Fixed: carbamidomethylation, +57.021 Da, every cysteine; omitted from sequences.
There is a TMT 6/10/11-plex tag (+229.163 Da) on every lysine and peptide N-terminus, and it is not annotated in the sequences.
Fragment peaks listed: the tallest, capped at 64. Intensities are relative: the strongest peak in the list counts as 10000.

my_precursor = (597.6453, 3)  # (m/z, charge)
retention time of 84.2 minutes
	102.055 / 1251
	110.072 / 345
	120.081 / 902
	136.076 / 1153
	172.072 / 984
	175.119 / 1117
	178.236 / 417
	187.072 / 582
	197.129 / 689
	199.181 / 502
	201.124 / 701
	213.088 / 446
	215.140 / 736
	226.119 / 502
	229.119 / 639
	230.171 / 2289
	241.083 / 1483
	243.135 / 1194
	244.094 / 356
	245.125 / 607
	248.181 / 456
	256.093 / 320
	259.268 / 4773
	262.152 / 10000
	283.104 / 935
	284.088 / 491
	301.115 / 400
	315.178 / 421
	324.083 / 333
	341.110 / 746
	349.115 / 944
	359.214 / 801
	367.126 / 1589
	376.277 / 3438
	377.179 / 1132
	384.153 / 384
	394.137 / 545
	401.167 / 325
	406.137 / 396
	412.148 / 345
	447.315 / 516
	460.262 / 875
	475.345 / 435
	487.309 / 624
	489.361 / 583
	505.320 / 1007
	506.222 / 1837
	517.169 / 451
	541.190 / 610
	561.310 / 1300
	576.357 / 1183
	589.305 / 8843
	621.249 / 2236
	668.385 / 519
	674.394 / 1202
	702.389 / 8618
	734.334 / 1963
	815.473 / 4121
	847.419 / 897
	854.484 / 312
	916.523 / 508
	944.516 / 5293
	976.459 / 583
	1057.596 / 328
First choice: ETEILEILDEN(deam)SR (0.99)
Share of listed intensity explained: 65%
Bonds covered: 12 of 12
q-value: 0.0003
Protein match: Uncharacterized HTH-type transcriptional regulator YugG (yugG, O05236)
Measured neutral mass: 1789.914 Da
What each peak is: 175.119 = y1+, 262.152 = y2+, 377.179 = y3+, 506.222 = y4+, 621.249 = y5+, 734.334 = y6+, 847.419 = y7+, 976.459 = y8+, 359.214 = b1+, 460.262 = b2+, 589.305 = b3+, 702.389 = b4+, 815.473 = b5+, 944.516 = b6+, 1057.596 = b7+, 245.125 = y2-NH3+, 561.310 = a3+, 674.394 = a4+, 916.523 = a6+, 201.124 = internal-LD-CO, 215.140 = internal-EI-CO, 229.119 = internal-LD, 243.135 = internal-EI, 102.055 = immonium E, 230.171 = whole tag

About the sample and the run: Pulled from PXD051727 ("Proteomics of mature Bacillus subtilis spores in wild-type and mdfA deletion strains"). Sample source (organism): Bacillus subtilis PY79. Recorded for this sample: strain: PY79; material: mature spores; extract: high pH reversed-phase peptide fraction; fraction: 1. Proteins were cut into peptides with trypsin. Measurements were performed with Orbitrap Fusion as the instrument.